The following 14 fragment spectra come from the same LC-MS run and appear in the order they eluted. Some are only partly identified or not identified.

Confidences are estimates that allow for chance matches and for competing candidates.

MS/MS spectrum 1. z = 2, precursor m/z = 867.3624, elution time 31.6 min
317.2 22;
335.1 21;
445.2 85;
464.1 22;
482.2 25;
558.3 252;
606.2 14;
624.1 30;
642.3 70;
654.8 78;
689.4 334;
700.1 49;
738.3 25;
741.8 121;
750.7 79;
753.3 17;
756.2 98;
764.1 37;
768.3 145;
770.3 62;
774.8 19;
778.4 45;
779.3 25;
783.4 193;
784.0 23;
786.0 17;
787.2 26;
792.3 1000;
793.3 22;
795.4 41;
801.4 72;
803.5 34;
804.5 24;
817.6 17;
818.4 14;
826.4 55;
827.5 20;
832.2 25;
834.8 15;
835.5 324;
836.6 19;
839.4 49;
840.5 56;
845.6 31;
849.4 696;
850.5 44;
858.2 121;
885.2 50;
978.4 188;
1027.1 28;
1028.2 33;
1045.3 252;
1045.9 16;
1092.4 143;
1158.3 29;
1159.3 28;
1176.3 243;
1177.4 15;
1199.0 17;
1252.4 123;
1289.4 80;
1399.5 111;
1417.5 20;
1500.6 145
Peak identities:
* 335.1 = y3+ +TTN
* 482.2 = y4+ +M(ox)
* 642.3 = y5+ +C(cam)
* 756.2 = y6+ +N
* 885.2 = y7+ +E
* 1045.3 = y8+ +C(cam)
* 1176.3 = y9+ +M
* 1289.4 = y10+ +I
* 1417.5 = y12+ +GA
* 317.2 = b1+ +(tmt)-S
* 445.2 = b3+ +GA
* 558.3 = b4+ +I
* 689.4 = b5+ +M
* 849.4 = b6+ +C(cam)
* 978.4 = b7+ +E
* 1092.4 = b8+ +N
* 1252.4 = b9+ +C(cam)
* 1399.5 = b10+ +M(ox)
* 1500.6 = b11+ +T
* 464.1 = y4-H2O+
* 624.1 = y5-H2O+
* 738.3 = y6-H2O+
* 1028.2 = y8-NH3+
* 1158.3 = y9-H2O+
* 858.2 = parent-H2O++
* 850.5 = b6+ 13C
* 1177.4 = y9+ 13C
Candidate peptides:
- (tmt)-SGAIMC(cam)ENC(cam)M(ox)TTN, confident
Calculated monoisotopic mass: 1732.7092 Da; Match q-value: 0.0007; From protein: Transcriptional repressor p66-alpha (GATAD2A, Q86YP4)

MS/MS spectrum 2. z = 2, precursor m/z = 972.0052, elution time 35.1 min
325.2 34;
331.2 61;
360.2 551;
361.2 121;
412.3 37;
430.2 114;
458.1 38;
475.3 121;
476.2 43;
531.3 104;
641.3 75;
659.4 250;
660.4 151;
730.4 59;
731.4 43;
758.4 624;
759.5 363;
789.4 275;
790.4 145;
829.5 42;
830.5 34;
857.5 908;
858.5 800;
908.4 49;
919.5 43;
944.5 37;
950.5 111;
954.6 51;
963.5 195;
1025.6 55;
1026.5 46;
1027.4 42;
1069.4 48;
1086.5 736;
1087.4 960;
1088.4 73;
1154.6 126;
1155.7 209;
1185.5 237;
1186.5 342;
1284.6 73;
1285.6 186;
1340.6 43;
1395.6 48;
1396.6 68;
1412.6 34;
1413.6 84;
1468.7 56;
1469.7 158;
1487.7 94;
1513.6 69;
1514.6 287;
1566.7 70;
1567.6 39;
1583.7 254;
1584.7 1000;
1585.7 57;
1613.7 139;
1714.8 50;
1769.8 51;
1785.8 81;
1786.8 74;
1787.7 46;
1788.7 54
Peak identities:
* 360.2 = y3+ +GQR
* 475.3 = y4+ +N(deam)
* 789.4 = y7+ +GQE
* 1086.5 = y10+ +PAE
* 1185.5 = y11+ +V
* 1284.6 = y12+ +V
* 1412.6 = y13+ +Q
* 1513.6 = y14+ +T
* 331.2 = b1+ +(tmt)-T
* 430.2 = b2+ +V
* 531.3 = b3+ +T
* 659.4 = b4+ +Q
* 758.4 = b5+ +V
* 857.5 = b6+ +V
* 954.6 = b7+ +P
* 1025.6 = b8+ +A
* 1154.6 = b9+ +E
* 1468.7 = b12+ +GQE
* 1583.7 = b13+ +N(deam)
* 1069.4 = y10-NH3+
* 1395.6 = y13-NH3+
* 412.3 = b2-H2O+
* 641.3 = b4-H2O+
* 1566.7 = b13-NH3+
* 730.4 = a5+
* 829.5 = a6+
* 361.2 = y3+ 13C
* 476.2 = y4+ 13C
* 759.5 = b5+ 13C
* 790.4 = y7+ 13C
* 1567.6 = b13-NH3+ 13C
Candidate peptides:
- (tmt)-TVTQVVPAEGQEN(deam)GQR, confident
Calculated monoisotopic mass: 1941.9959 Da; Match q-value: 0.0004; From protein: Apoptotic chromatin condensation inducer in the nucleus (ACIN1, Q9UKV3)

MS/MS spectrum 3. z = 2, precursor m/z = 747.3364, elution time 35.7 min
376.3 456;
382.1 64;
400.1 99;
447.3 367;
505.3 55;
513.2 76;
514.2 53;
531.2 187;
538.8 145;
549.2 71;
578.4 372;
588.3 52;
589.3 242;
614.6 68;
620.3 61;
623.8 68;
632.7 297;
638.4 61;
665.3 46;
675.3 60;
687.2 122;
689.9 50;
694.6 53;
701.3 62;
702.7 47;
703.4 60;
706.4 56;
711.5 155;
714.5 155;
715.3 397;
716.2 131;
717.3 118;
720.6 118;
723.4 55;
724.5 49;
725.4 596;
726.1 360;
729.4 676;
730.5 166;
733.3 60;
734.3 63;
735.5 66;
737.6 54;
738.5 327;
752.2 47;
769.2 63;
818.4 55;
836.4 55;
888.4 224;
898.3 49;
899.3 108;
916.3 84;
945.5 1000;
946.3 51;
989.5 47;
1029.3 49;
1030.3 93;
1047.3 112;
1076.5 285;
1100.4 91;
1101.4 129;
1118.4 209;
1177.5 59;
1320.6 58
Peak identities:
* 376.3 = y1+ +K(tmt)
* 447.3 = y2+ +A
* 578.4 = y3+ +M
* 725.4 = y4+ +M(ox)
* 888.4 = y5+ +Y
* 945.5 = y6+ +G
* 1076.5 = y7+ +M
* 538.8 = y7++
* 1177.5 = y8+ +T
* 632.7 = y9++ +S
* 689.9 = y10++ +N
* 549.2 = b5+
* 769.2 = b7+ +GY
* 916.3 = b8+ +M(ox)
* 1047.3 = b9+ +M
* 1118.4 = b10+ +A
* 400.1 = b4-H2O+
* 531.2 = b5-H2O+
* 588.3 = b6-H2O+
* 752.2 = b7-NH3+
* 898.3 = b8-H2O+
* 899.3 = b8-NH3+
* 1029.3 = b9-H2O+
* 1030.3 = b9-NH3+
* 1100.4 = b10-H2O+
* 1101.4 = b10-NH3+
* 589.3 = y8++ or b6-NH3+
* 738.5 = parent-H2O++
* 946.3 = y6+ 13C
Candidate peptides:
- DNSTMGYM(ox)MAK(tmt), confident
Calculated monoisotopic mass: 1492.6563 Da; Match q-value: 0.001

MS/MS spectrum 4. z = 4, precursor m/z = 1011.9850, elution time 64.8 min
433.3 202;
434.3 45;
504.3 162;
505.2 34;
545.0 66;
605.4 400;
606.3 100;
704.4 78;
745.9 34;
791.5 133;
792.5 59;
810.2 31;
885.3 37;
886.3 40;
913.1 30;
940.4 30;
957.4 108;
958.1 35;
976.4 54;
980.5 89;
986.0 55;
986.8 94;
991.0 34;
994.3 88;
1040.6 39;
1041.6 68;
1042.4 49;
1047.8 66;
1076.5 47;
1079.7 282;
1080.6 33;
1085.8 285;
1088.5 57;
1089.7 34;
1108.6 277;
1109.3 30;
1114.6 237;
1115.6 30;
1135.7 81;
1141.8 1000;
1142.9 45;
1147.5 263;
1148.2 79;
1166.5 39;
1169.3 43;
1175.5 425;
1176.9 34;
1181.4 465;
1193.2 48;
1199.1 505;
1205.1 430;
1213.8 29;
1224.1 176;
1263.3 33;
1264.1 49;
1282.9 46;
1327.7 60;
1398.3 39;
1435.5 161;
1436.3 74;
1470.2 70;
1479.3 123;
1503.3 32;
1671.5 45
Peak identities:
* 433.3 = y2+ +GK(tmt)
* 504.3 = y3+ +A
* 605.4 = y4+ +T
* 704.4 = y5+ +V
* 791.5 = y6+ +S
* 1088.5 = y9+ +PSL
* 1175.5 = y10+ +S
* 1040.6 = b7+
* 1435.5 = b23++
* 957.4 = b23+++
* 434.3 = y2+ 13C
* 505.2 = y3+ 13C
* 606.3 = y4+ 13C
* 792.5 = y6+ 13C
* 1089.7 = y9+ 13C
Candidate peptides:
- (tmt)-ESQHTVEPLGSSPC(cam)C(cam)HQM(ox)DVQTDSPSLSVTAGK(tmt) with an M+1 precursor, possible
- (tmt)-ESQHTVEPLGSSPC(cam)C(cam)HQ(deam)M(ox)DVQTDSPSLSVTAGK(tmt), unlikely
- (tmt)-ESQHTVEPLGSSPC(cam)C(cam)HQM(ox)DVQ(deam)TDSPSLSVTAGK(tmt), unlikely
- (tmt)-ESQ(deam)HTVEPLGSSPC(cam)C(cam)HQM(ox)DVQTDSPSLSVTAGK(tmt), unlikely
From protein: Consortin (CNST, Q6PJW8)

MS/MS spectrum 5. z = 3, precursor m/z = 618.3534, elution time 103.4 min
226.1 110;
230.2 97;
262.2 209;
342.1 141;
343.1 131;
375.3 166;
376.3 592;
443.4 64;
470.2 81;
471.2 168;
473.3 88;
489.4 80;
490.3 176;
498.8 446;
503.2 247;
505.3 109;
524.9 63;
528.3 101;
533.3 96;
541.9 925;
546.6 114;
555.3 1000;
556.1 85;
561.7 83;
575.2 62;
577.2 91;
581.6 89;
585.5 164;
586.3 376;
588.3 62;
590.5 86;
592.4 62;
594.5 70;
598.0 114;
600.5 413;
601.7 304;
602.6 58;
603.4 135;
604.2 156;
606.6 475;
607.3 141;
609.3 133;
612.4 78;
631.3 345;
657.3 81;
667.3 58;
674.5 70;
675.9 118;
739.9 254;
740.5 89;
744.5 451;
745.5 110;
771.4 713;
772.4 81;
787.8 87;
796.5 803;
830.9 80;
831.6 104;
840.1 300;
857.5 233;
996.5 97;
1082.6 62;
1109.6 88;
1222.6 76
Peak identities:
* 262.2 = y2+ +SR
* 375.3 = y3+ +I
* 503.2 = y4+ +Q
* 631.3 = y5+ +Q
* 744.5 = y6+ +L
* 857.5 = y7+ +L
* 1082.6 = y9+ +PQ
* 541.9 = y9++
* 528.3 = b3+ +(tmt)-LGQ
* 657.3 = b4+ +E
* 771.4 = b5+ +N
* 996.5 = b7+ +PQ
* 498.8 = b7++
* 1109.6 = b8+ +L
* 555.3 = b8++
* 1222.6 = b9+ +L
* 675.9 = b10++ +Q
* 739.9 = b11++ +Q
* 796.5 = b12++ +I
* 840.1 = b13++ +S
* 830.9 = b13-H2O++
* 745.5 = y6+ 13C
* 772.4 = b5+ 13C
Candidate peptides:
- (tmt)-LGQENPQLLQQISR, confident
Calculated monoisotopic mass: 1852.0370 Da; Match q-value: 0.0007; From protein: UV excision repair protein RAD23 homolog A (RAD23A, P54725)

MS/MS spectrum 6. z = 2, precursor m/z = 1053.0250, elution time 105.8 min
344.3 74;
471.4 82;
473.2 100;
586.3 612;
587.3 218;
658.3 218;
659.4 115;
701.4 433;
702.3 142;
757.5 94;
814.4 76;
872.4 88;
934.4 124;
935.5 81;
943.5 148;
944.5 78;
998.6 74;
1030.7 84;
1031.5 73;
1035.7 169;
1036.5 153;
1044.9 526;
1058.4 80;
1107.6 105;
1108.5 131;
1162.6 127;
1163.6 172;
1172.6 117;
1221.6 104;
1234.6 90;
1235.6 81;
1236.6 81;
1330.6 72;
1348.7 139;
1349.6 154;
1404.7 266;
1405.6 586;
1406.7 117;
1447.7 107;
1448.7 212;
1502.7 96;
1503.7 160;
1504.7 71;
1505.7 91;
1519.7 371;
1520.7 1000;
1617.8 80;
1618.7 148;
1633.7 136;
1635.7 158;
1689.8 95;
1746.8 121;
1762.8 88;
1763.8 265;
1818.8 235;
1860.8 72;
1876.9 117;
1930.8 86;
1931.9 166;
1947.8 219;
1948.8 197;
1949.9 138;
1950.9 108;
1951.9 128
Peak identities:
* 934.4 = y9+
* 1404.7 = y13+
* 1519.7 = y14+ +N(deam)
* 344.3 = b1+ +(tmt)-N
* 473.2 = b2+ +E
* 586.3 = b3+ +I
* 701.4 = b4+ +N(deam)
* 872.4 = b6+ +GN
* 1058.4 = b7+ +W
* 1503.7 = b12+
* 1930.8 = b16+
* 1330.6 = y12-NH3+
* 1502.7 = y14-NH3+
* 1044.9 = parent-NH3++
* 587.3 = b3+ 13C
* 702.3 = b4+ 13C
* 935.5 = y9+ 13C
* 1504.7 = b12+ 13C
Candidate peptides:
- (tmt)-NEIN(deam)GNWISASSINEAR, probable
- (tmt)-NEINGN(deam)WISASSINEAR, unlikely
Calculated monoisotopic mass: 2104.0388 Da; From protein: Programmed cell death protein 4 (PDCD4, Q53EL6)

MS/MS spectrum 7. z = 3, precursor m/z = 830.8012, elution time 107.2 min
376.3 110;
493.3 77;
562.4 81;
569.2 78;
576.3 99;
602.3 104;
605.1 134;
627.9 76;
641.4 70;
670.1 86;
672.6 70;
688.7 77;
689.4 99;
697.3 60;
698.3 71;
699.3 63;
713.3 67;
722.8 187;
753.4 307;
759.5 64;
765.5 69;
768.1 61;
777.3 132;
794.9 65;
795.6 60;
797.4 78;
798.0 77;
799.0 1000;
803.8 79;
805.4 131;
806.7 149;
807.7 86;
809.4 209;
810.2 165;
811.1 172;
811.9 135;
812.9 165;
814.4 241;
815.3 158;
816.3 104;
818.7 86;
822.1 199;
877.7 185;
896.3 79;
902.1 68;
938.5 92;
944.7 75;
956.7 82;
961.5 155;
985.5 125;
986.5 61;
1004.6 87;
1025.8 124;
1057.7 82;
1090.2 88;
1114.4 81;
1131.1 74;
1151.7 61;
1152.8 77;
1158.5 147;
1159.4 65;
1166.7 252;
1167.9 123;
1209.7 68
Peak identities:
* 569.2 = y4+
* 698.3 = y5+ +E
* 985.5 = y8+ +SSL
* 493.3 = y8++
* 641.4 = y11++ +PAQ
* 670.1 = y12++ +G
* 768.1 = y14++ +PV
* 1151.7 = b8+
* 576.3 = b8++
* 605.1 = b9++ +G
* 689.4 = b11++ +PA
* 753.4 = b12++ +Q
* 961.5 = b16++
* 1025.8 = b17++ +E
* 1158.5 = b19++ +QH
* 938.5 = b6-NH3+
* 986.5 = y8+ 13C
Candidate peptides:
- (tmt)-FVRPILPVGPAQSSLEEQHR with an M+1 precursor, confident
Calculated monoisotopic mass: 2488.3753 Da; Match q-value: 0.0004; From protein: PH and SEC7 domain-containing protein 4 (PSD4, Q8NDX1)

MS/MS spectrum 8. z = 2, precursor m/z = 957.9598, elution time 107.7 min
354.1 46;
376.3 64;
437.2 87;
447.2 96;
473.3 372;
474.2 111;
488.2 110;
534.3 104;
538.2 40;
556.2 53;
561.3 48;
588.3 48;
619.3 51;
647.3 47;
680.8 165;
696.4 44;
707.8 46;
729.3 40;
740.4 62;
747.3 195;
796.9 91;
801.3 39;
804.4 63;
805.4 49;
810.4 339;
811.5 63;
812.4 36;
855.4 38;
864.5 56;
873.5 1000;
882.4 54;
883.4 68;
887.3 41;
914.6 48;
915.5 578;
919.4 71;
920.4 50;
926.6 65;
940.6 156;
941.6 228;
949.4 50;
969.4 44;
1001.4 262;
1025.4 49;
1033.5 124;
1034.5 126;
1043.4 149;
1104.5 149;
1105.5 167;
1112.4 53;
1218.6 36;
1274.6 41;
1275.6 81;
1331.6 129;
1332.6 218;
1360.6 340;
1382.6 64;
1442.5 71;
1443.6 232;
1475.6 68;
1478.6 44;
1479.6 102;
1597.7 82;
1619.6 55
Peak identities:
* 376.3 = y1+ +K(tmt)
* 473.3 = y2+ +P
* 588.3 = y3+ +D
* 804.4 = y5+ +SE
* 919.4 = y6+ +D
* 1033.5 = y7+ +N
* 1104.5 = y8+ +A
* 1274.6 = y10+ +GL
* 1331.6 = y11+ +G
* 1478.6 = y12+ +F
* 437.2 = b3+ +C(cam)YL
* 882.4 = b8+
* 1442.5 = b13+
* 864.5 = b8-H2O+
* 556.2 = a4+
* 474.2 = y2+ 13C
* 920.4 = y6+ 13C
Candidate peptides:
- C(cam)YLFGGLANDSEDPK(tmt), probable
Calculated monoisotopic mass: 1913.9032 Da; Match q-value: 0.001; From protein: Host cell factor 1 (HCFC1, P51610)

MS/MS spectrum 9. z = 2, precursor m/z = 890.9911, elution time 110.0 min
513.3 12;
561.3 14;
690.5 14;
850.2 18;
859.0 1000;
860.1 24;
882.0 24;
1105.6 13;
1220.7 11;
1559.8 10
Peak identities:
* 561.3 = y3+ +QGK(tmt)
* 690.5 = y4+ +E
* 513.3 = b3+ +(tmt)-GPE
Candidate peptides:
- (tmt)-GPEVM(ox)AFIEQGK(tmt) with an M+1 precursor, probable
Calculated monoisotopic mass: 1778.9643 Da; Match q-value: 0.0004; From protein: Tyrosine-protein kinase ZAP-70 (ZAP70, P43403)

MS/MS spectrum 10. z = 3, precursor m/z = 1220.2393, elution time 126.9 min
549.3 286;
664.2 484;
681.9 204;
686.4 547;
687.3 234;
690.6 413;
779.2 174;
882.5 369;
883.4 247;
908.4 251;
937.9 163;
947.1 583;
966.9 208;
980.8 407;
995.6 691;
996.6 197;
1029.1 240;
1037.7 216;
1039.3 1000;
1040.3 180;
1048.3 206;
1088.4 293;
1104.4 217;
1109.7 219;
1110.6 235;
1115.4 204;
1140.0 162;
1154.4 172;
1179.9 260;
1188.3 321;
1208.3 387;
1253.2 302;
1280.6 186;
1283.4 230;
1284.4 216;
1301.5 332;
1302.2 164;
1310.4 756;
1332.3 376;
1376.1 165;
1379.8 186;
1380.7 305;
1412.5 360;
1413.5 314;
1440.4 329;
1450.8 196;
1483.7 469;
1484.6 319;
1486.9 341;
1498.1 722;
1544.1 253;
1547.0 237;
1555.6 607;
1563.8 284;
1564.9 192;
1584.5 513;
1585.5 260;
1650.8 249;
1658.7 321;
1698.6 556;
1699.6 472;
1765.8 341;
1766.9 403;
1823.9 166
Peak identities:
* 549.3 = y4+
* 664.2 = y5+ +D
* 779.2 = y6+ +D
* 908.4 = y7+ +E
* 1039.3 = y8+ +M
* 1154.4 = y9+ +D
* 1283.4 = y10+ +E
* 1412.5 = y11+ +E
* 1483.7 = y12+ +A
* 1584.5 = y13+ +T
* 1698.6 = y14+ +N
* 947.1 = y16++ +GH
* 1048.3 = y18++ +SD
* 1104.4 = y19++ +L
* 1140.0 = y20++ +A
* 1332.3 = y24++
* 1486.9 = y27++ +PVI
* 1544.1 = y28++ +N
* 1658.7 = y30++ +TQ
* 686.4 = b4+
* 882.5 = b6+ +PV
* 995.6 = b7+ +I
* 1109.7 = b8+ +N
* 1280.6 = b10+ +GN
* 1450.8 = b12+ +VA
* 1563.8 = b13+ +L
* 1650.8 = b14+ +S
* 1765.8 = b15+ +D
* 980.8 = b17++ +GH
* 1037.7 = b18++ +N
* 1088.4 = b19++ +T
* 1188.3 = b21++ +AE
* 1310.4 = b23++ +ED
* 1376.1 = b24++ +M
* 1440.4 = b25++ +E
* 1498.1 = b26++ +D
* 1555.6 = b27++ +D
* 937.9 = y16-H2O++
* 1379.8 = b11+ or y25-H2O++
* 687.3 = b4+ 13C
* 996.6 = b7+ 13C
* 1040.3 = y8+ 13C
* 1284.4 = y10+ 13C
* 1413.5 = y11+ 13C
* 1484.6 = y12+ 13C
* 1564.9 = b13+ 13C
* 1585.5 = y13+ 13C
* 1699.6 = y14+ 13C
* 1766.9 = b15+ 13C
Candidate peptides:
- (tmt)-ITQNPVINGNVALSDGHNTAEEDMEDDTSWR with an M+1 precursor, probable
- (tmt)-ITQNPVIN(deam)GNVALSDGHNTAEEDMEDDTSWR, unlikely
Calculated monoisotopic mass: 3656.6852 Da; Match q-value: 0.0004; From protein: Ubiquitin carboxyl-terminal hydrolase 7 (USP7, Q93009)

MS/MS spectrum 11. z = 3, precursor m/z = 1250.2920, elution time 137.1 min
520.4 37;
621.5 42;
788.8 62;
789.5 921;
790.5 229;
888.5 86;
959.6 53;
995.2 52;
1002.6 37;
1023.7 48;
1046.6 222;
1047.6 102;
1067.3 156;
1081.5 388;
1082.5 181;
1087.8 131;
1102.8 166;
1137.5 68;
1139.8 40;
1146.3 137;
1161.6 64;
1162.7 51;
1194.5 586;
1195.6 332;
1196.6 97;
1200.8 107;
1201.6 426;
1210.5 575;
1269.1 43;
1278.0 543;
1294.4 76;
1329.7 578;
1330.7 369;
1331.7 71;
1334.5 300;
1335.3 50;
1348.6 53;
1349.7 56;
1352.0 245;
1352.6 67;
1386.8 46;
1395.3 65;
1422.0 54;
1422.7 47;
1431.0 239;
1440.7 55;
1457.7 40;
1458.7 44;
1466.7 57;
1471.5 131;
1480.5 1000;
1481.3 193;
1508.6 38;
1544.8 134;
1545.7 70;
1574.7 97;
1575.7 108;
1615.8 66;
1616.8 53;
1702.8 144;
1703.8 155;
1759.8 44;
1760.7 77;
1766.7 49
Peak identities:
* 520.4 = y3+ +SGK(tmt)
* 621.5 = y4+ +T
* 789.5 = y6+ +PA
* 888.5 = y7+ +V
* 959.6 = y8+ +A
* 1046.6 = y9+ +S
* 1161.6 = y10+ +D
* 1329.7 = y12+ +PA
* 1457.7 = y13+ +Q
* 1544.8 = y14+ +S
* 1615.8 = y15+ +A
* 995.2 = y18++ +PFE
* 1023.7 = y19++ +G
* 1087.8 = y21++ +GA
* 1200.8 = y23++ +PE
* 1278.0 = y25++ +PG
* 1334.5 = y26++ +L
* 1081.5 = b7+
* 1194.5 = b8+ +L
* 1348.6 = b10+ +PG
* 1574.7 = b12+ +PE
* 1702.8 = b14+ +GA
* 1759.8 = b15+ +G
* 1002.6 = b17++ +PF
* 1067.3 = b18++ +E
* 1102.8 = b19++ +A
* 1146.3 = b20++ +S
* 1210.5 = b21++ +Q
* 1294.4 = b23++ +PA
* 1352.0 = b24++ +D
* 1395.3 = b25++ +S
* 1431.0 = b26++ +A
* 1480.5 = b27++ +V
* 1440.7 = y13-NH3+
* 1201.6 = b21-H2O++ or b21-NH3++
* 1471.5 = b27-H2O++ or b27-NH3++
* 790.5 = y6+ 13C
* 1047.6 = y9+ 13C
* 1082.5 = b7+ 13C
* 1162.7 = y10+ 13C
* 1195.6 = b8+ 13C
* 1330.7 = y12+ 13C
* 1349.7 = b10+ 13C
* 1458.7 = y13+ 13C
* 1545.7 = y14+ 13C
* 1575.7 = b12+ 13C
* 1616.8 = y15+ 13C
* 1703.8 = b14+ 13C
Candidate peptides:
- (tmt)-FHTSTYDLPGPEGAGPFEASQPADSAVPATSGK(tmt) with an M+1 precursor, confident
Calculated monoisotopic mass: 3746.8470 Da; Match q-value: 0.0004; From protein: Microtubule-associated protein 1A (MAP1A, P78559)

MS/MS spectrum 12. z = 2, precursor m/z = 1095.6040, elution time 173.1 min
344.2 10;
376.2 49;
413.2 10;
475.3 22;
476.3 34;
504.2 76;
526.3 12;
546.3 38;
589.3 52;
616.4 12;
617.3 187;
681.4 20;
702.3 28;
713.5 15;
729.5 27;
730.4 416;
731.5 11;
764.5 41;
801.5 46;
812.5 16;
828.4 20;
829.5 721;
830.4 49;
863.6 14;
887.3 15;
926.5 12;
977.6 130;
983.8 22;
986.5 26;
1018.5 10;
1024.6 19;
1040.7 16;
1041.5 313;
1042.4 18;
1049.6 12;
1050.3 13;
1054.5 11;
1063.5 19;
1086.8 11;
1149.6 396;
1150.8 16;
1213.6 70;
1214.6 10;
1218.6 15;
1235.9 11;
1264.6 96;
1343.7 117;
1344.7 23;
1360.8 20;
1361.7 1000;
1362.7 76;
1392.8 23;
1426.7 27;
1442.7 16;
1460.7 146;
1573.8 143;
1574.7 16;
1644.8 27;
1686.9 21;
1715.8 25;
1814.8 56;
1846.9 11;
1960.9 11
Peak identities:
* 376.2 = y1+ +K(tmt)
* 475.3 = y2+ +V
* 546.3 = y3+ +A
* 764.5 = y5+ +FA
* 977.6 = y7+ +NV
* 1149.6 = y9+ +GD
* 1264.6 = y10+ +N(deam)
* 1361.7 = y11+ +P
* 1460.7 = y12+ +V
* 1686.9 = y14+ +II
* 344.2 = b1+ +(tmt)-N
* 504.2 = b2+ +C(cam)
* 730.4 = b4+ +II
* 829.5 = b5+ +V
* 926.5 = b6+ +P
* 1041.5 = b7+ +N(deam)
* 1213.6 = b9+ +GD
* 1426.7 = b11+ +NV
* 1644.8 = b13+ +FA
* 1715.8 = b14+ +A
* 1814.8 = b15+ +V
* 1343.7 = y11-H2O+
* 1442.7 = y12-H2O+
* 812.5 = b5-NH3+
* 476.3 = a2+
* 589.3 = a3+
* 702.3 = a4+
* 801.5 = a5+
* 617.3 = b3+ or y4+
* 1573.8 = b12+ or y13+
* 731.5 = b4+ 13C
* 830.4 = b5+ 13C
* 1042.4 = b7+ 13C
* 1150.8 = y9+ 13C
* 1214.6 = b9+ 13C
* 1362.7 = y11+ 13C
Candidate peptides:
- (tmt)-NC(cam)IIVPN(deam)GDNVFAAVK(tmt), confident
Calculated monoisotopic mass: 2189.1920 Da; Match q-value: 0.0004

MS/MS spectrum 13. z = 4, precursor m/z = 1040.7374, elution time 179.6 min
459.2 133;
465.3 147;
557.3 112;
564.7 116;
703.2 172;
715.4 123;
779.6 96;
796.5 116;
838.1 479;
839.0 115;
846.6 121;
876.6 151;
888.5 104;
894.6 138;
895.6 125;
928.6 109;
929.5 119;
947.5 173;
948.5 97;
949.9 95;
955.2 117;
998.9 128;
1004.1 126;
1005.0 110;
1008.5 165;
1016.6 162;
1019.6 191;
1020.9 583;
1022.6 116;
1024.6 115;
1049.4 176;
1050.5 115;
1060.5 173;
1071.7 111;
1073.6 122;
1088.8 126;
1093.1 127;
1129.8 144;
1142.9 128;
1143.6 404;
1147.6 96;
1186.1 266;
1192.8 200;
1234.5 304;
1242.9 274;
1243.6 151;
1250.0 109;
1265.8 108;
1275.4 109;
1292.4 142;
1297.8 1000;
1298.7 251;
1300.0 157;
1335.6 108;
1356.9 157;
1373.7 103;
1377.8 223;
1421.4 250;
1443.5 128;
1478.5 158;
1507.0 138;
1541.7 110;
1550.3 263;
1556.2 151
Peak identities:
* 459.2 = y3+ +HFR
* 876.6 = y13++
* 949.9 = y14++ +M(ox)
* 1192.8 = y19++
* 1297.8 = y21++ +PL
* 1377.8 = y22++ +C(cam)
* 1421.4 = y23++ +S
* 1478.5 = y24++ +N
* 1507.0 = y25++ +G
* 1550.3 = y26++ +S
* 1071.7 = y27+++ +L
* 557.3 = b3+ +(tmt)-DVL
* 846.6 = b5+ +C(cam)E
* 947.5 = b6+ +T
* 1060.5 = b7+ +L
* 1147.6 = b8+ +S
* 929.5 = b6-H2O+
* 948.5 = b6+ 13C
Candidate peptides:
- (tmt)-DVLC(cam)ETLSGNSC(cam)PLVTITAM(ox)PESNYYEHIC(cam)HFR with an M+1 precursor, probable
Calculated monoisotopic mass: 4157.9158 Da; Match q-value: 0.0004; From protein: Cytosolic carboxypeptidase 1 (AGTPBP1, Q9UPW5)

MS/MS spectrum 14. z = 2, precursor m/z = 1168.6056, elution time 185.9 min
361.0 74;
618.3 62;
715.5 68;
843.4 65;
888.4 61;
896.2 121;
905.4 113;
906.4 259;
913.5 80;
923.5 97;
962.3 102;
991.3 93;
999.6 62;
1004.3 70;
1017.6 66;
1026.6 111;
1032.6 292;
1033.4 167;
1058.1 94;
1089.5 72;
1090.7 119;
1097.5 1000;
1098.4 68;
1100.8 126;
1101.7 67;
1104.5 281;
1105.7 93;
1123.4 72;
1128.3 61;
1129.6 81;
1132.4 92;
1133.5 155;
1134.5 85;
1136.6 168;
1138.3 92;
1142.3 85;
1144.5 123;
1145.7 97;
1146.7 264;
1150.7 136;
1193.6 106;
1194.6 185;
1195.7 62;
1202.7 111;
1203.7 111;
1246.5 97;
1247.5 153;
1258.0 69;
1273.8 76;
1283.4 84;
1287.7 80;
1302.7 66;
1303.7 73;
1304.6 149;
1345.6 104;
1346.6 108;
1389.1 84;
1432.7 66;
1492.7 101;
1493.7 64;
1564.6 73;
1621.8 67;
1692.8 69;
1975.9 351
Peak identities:
* 618.3 = y5+
* 1032.6 = y9+
* 1133.5 = y10+ +T
* 1246.5 = y11+ +L
* 1345.6 = y12+ +V
* 1492.7 = y13+ +F
* 896.2 = y16++ +VAQ
* 361.0 = b1+ +(tmt)-M
* 715.5 = b5+
* 843.4 = b6+ +Q
* 1089.5 = b8+ +FV
* 1202.7 = b9+ +L
* 1303.7 = b10+ +T
* 962.3 = a7+
* 1033.4 = y9+ 13C
* 1134.5 = y10+ 13C
* 1346.6 = y12+ 13C
* 1493.7 = y13+ 13C
Candidate peptides:
- (tmt)-MPSVAQFVLTPSTEVC(cam)SPR with an M+1 precursor, possible
- (tmt)-MPSVAQ(deam)FVLTPSTEVC(cam)SPR, unlikely
From protein: AP-5 complex subunit zeta-1 (AP5Z1, O43299)

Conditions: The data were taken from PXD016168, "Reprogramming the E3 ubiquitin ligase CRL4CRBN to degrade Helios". Species sampled: Homo sapiens. The study develops small-molecule molecular glues that reprogram the CRL4-CRBN E3 ligase to degrade the Treg transcription factor Helios. Global proteomics in Jurkat cells treated with DMSO (triplicate) or 1 µM of compound ALV1 or ALV2 for 4 hours assesses degradation selectivity, with all conditions multiplexed in one TMT 11-plex pool analysed as 24 fractions. Conditions of this sample: run type: fraction series; strain: Jurkat; material: cells; health: T-cell acute lymphoblastic leukemia cell line; time: 4 hours; tmt channels: vehicle (DMSO) x3, ALV1 1 µM, ALV2 1 µM; fraction: 5. Proteolysis: trypsin. Precursors were fragmented using CID; instrument: Orbitrap Fusion Lumos. Fragment masses are of low resolution, good to about 0.5 m/z.